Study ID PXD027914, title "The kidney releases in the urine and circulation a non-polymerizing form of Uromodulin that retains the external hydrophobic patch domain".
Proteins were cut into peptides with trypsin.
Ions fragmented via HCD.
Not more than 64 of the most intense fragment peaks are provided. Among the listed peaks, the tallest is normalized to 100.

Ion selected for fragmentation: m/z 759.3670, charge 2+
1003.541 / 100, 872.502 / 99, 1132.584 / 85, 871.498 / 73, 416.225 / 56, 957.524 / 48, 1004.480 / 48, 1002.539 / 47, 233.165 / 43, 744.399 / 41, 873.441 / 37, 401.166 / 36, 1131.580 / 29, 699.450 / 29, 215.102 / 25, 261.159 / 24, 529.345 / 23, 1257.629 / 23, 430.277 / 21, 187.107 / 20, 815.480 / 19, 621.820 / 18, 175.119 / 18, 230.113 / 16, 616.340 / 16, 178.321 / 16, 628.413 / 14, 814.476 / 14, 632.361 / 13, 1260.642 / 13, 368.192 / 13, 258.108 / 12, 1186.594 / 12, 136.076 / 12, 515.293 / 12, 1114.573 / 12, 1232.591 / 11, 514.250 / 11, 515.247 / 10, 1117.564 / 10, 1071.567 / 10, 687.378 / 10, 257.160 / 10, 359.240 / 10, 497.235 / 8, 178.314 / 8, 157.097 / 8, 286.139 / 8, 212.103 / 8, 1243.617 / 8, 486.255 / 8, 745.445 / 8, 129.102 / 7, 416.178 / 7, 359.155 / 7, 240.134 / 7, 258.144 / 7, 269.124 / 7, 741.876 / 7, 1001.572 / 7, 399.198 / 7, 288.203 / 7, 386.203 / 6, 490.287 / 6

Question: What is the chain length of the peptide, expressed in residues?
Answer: A total of 15 residues.

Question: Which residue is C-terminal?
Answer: R, arginine.

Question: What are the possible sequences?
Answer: DVADIMEGATVPGSR
Assignment confidence: firm

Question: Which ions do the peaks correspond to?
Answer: {"175.12": "y1", "187.11": "a2", "212.10": "internal-GAT-H2O", "215.10": "b2", "230.11": "internal-GAT", "258.11": "internal-EGA", "258.14": "a3", "286.14": "b3", "359.16": "internal-EGAT", "399.20": "y4-NH3", "401.17": "b4", "416.23": "y4", "486.26": "a5", "514.25": "b5", "515.29": "y5", "616.34": "y6", "687.38": "y7", "744.40": "y8", "873.44": "y9", "1004.48": "y10", "1117.56": "y11", "1232.59": "y12"}
Probable co-eluting peptide: VGTQEMGDAVVAALR [z=2] - b2 157.10, y2 288.20, y3 359.24, b4 386.20, y4 430.28, b5 515.25, y5 529.35, y6 628.41, y7 699.45, y8 814.48, y9 871.50, y10 1002.54, y11 1131.58